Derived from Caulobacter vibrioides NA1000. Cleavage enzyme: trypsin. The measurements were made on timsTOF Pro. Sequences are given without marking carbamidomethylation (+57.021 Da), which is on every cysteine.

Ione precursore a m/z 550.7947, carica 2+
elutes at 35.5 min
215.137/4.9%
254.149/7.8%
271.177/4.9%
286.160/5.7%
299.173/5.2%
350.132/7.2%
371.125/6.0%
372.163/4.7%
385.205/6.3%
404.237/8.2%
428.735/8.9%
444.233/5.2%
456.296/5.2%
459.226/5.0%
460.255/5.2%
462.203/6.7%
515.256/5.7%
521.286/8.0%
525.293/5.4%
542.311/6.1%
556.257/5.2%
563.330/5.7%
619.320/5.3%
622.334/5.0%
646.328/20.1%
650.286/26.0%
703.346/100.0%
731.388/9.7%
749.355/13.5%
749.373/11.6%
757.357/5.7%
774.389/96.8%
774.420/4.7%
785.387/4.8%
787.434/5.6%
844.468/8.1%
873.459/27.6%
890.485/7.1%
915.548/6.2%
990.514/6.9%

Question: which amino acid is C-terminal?
R (arginine).

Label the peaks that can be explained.
- 460.255: y4+
- 646.328: y5+ +W
- 703.346: y6+ +G
- 774.389: y7+ +A
- 873.459: y8+ +V
- 271.177: y2-NH3+
- 757.357: y7-NH3+

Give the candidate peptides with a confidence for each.
GAVVAGWGDLR
Estimated probability: 0.99

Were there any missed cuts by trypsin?
No site was missed.

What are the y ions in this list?
y4, y5, y6, y7 and y8.

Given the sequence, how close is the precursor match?
Against the calculated m/z of 550.7960, the error is -2.4 ppm.